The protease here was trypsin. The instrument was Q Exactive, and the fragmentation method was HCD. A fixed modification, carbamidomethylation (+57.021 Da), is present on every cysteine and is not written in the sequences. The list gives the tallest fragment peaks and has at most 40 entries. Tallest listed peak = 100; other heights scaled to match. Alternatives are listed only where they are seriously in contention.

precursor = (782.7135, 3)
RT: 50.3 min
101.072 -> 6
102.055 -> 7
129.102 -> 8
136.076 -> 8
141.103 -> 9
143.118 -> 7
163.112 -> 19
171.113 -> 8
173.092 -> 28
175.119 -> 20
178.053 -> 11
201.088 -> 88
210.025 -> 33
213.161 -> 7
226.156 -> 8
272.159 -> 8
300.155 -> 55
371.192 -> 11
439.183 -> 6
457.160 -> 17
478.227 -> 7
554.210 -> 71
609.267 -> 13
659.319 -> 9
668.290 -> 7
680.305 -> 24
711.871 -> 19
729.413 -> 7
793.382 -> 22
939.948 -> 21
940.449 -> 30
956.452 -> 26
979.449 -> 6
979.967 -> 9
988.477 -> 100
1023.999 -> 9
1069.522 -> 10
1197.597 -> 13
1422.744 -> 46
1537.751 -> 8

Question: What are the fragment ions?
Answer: y1 +R = 175.119; y4 +TSD = 478.227; y5 +M = 609.267; y6 +A = 680.305; y7 +I = 793.382; y8 +Y = 956.452; y9 +L = 1069.522; y10 +Q = 1197.597; y12 +PK = 1422.744; y12++ = 711.871; y13 +D = 1537.751; y16++ +PED = 939.948; y17++ +P = 988.477; y18++ +A = 1023.999; b2 +AE = 201.088; b3 +V = 300.155; b4 +A = 371.192; y17-NH3++ = 979.967; a2 = 173.092; a3 = 272.159; internal VA-CO = 143.118; internal VA = 171.113; internal PK = 226.156; internal PPED = 439.183; internal PEDD = 457.160; internal PPEDD = 554.210; Imm-Q = 101.072; Imm-E = 102.055; Imm-Y = 136.076; y16++ 13C = 940.449

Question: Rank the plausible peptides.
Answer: AEVAPPEDDPKQLYIAMTSDR, probability 0.99

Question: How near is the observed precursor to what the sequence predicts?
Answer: m/z (calc) = 782.7143; error = -1.0 ppm.

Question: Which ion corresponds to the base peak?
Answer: Ion y17++ is the peak at m/z 988.477: the last 17 residues (PPEDDPKQLYIAMTSDR), charge 2+.